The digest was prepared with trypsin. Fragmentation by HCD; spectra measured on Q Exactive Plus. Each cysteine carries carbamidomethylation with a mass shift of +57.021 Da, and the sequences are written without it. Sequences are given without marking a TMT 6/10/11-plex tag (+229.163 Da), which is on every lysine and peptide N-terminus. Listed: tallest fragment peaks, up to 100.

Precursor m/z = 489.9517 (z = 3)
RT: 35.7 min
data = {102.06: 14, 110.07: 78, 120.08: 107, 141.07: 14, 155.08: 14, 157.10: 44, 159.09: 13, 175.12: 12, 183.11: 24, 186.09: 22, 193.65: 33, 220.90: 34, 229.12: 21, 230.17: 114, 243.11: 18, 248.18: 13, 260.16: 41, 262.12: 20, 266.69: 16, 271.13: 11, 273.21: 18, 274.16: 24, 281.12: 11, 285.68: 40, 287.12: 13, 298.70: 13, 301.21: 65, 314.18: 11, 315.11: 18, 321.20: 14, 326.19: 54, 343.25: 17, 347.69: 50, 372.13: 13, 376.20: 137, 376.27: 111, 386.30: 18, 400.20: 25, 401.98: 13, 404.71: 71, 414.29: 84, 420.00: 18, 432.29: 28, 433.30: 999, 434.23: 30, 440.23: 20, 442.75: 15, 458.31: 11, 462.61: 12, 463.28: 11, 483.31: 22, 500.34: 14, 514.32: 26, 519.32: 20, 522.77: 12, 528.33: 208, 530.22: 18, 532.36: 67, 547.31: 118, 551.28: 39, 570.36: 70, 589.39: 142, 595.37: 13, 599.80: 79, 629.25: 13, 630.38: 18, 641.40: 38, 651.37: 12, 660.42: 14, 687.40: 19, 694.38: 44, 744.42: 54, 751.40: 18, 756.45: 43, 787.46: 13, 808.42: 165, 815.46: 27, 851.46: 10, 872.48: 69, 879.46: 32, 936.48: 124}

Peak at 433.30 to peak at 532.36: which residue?
The spacing of 99.06 matches valine (V), whose residue mass is 99.07.

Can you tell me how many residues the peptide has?
Peptide length = 11 residues.

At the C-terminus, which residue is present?
It is lysine (K).

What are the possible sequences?
  M[Oxidation]GLFGGAGVGK (99%)

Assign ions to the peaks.
immonium F 120.08, internal-GV 157.10, internal-GGA 186.09, intact tag 230.17, internal-GGAG 243.11, internal-FGG 262.12, y(3)++ 266.69, y(1) 376.27, y(2) 433.30, b(2) 434.23, b(3)-CH4SO 483.31, a(3) 519.32, y(3) 532.36, b(3) 547.31, y(4) 589.39, b(4)-CH4SO 630.38, y(5) 660.42, b(5)-CH4SO 687.40, b(4) 694.38, b(6)-CH4SO 744.42, b(5) 751.40, b(6) 808.42, b(7)-CH4SO 815.46, a(7) 851.46, b(8)-CH4SO 872.48, b(7) 879.46, b(8) 936.48
Probably co-isolated: AINLDPGCGWAHGK [z=4] - b(2) 414.29, b(3) 528.33, y(3) 570.36, y(4) 641.40, b(5) 756.45